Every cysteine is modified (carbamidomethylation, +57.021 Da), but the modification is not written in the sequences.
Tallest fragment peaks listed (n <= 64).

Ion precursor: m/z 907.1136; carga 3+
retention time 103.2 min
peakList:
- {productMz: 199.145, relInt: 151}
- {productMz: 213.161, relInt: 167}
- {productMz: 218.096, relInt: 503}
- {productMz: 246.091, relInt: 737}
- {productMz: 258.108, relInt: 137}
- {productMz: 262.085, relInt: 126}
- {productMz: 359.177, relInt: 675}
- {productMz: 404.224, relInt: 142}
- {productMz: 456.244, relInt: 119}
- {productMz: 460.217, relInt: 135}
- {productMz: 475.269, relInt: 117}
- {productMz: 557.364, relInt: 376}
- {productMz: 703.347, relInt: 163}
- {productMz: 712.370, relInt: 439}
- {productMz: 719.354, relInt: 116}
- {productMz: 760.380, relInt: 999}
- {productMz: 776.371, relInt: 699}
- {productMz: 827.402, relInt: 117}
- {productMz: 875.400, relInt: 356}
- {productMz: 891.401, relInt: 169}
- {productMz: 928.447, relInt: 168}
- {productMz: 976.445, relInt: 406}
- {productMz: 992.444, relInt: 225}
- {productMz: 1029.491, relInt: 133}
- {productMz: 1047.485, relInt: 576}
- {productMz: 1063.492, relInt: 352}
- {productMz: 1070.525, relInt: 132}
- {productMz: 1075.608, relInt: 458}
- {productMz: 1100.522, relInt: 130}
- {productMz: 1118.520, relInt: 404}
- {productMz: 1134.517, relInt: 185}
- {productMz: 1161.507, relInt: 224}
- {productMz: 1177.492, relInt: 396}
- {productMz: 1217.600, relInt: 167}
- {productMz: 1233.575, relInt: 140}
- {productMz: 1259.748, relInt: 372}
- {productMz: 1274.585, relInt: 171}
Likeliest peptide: NMITGAAQM(ox)DGAILVVAATDGPMAQTR
Confidence: fairly confident, 85%
Also possible: NMITGAAQMDGAILVVAATDGPM(ox)AQTR (doubtful, 10%)
Modifications: oxidation on M9
Monoisotopic mass: 2718.3139 Da
Mass error: +1.9 ppm
Residues whose order the peaks leave open: N1-M2, G5-A12, I13-V15, P22-M23, Q25-R27
Fragment matches, taking the likeliest candidate: 760.380 = y7 | 246.091 = b2 | 359.177 = b3 | 1047.485 = y10 | 218.096 = a2 | 976.445 = y9 | 1118.520 = y11 | 1177.492 = b12 | 875.400 = y8 | 1217.600 = y12 | 213.161 = int(LV) | 703.347 = y6 | 199.145 = int(VV) | 404.224 = y3 | 460.217 = b4 | 1029.491 = y10-H2O | 1100.522 = y11-H2O | 475.269 = y4

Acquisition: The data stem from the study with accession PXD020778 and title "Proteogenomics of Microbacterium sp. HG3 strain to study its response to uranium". Species: Microbacterium sp. Sample conditions: strain: HG3. Digestion of the proteins employed trypsin. Spectrometer: Q Exactive HF.